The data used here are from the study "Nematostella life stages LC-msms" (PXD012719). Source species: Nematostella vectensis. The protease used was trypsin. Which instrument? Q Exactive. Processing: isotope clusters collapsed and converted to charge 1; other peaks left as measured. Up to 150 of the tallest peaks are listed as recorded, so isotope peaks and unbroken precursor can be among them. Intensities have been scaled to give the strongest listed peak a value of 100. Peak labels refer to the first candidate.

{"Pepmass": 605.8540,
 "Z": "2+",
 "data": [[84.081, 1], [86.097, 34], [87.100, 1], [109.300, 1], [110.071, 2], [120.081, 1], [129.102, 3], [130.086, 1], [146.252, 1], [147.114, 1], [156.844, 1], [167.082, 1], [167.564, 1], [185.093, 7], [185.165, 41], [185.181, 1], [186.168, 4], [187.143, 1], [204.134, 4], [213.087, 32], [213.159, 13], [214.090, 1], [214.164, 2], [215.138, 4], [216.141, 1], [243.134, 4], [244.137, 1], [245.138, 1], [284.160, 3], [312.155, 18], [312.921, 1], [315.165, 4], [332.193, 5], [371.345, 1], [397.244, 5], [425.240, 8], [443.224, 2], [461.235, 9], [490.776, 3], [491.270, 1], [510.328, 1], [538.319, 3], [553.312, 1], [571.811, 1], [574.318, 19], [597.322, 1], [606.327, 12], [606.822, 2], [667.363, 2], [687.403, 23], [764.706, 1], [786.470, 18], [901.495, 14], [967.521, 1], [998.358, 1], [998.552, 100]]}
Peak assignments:
84.081  Imm-K-NH3
86.097  Imm-L/I
87.100  Imm-L/I isotope
129.102  y1-H2O
130.086  y1-NH3
147.114  y1
185.093  int PD-CO
185.165  a2
186.168  a2 isotope
204.134  y2
213.087  int PD
213.159  b2
214.090  int PD isotope
214.164  b2 isotope
215.138  int LE-CO
216.141  int LE-CO isotope
243.134  int LE
244.137  int LE isotope
312.155  int VPD
315.165  y3-NH3
332.193  y3
397.244  a4
425.240  b4
443.224  y4-H2O
461.235  y4
490.776  y9-H2O++
491.270  y9-NH3++
538.319  int PDVLL
574.318  y5
667.363  int PDVLLE
687.403  y6
786.470  y7
901.495  y8
998.552  y9
Suggested sequence: IVPDVLLEQGK
ID confidence: 0.99
Theoretical neutral mass: 1209.6969 Da
Backbone bonds with an ion: 9 of 10
Precursor neutral mass: 1209.693 Da